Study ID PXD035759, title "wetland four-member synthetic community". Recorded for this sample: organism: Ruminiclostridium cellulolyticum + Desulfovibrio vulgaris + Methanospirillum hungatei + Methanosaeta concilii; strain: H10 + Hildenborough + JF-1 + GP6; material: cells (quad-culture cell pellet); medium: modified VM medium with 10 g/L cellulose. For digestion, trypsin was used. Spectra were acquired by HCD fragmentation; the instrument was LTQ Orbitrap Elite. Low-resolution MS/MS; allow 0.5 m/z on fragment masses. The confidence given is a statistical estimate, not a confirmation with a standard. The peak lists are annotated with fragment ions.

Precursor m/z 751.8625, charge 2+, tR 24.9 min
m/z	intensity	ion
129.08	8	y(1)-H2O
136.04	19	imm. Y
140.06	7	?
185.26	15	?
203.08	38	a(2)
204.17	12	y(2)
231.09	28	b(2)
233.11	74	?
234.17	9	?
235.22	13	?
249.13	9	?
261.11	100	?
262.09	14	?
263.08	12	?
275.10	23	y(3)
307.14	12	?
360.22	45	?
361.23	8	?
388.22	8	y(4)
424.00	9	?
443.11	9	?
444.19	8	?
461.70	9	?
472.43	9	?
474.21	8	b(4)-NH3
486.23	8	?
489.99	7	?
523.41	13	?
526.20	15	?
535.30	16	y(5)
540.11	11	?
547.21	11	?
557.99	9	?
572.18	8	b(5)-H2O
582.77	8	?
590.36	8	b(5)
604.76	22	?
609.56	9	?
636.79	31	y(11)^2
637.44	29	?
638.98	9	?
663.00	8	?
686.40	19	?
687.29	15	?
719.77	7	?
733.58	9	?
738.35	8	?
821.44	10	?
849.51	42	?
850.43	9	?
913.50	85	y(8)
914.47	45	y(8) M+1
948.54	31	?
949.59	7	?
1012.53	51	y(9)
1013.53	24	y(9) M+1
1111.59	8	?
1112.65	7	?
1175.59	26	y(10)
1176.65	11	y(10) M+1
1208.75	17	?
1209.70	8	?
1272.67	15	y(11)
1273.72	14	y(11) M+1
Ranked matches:
  TEPYVYSQM(ox)IAGK: confident, 99%
Calculated monoisotopic mass: 1501.7123 Da | Error: -1.2 ppm | Matched intensity: 40% | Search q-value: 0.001 | Protein match: Glycosyltransferase 36 (Ccel_2109, B8I421) | Precursor neutral mass: 1501.710 Da | Order not shown by the fragments: T1-E2, Y6-Q8, G12-K13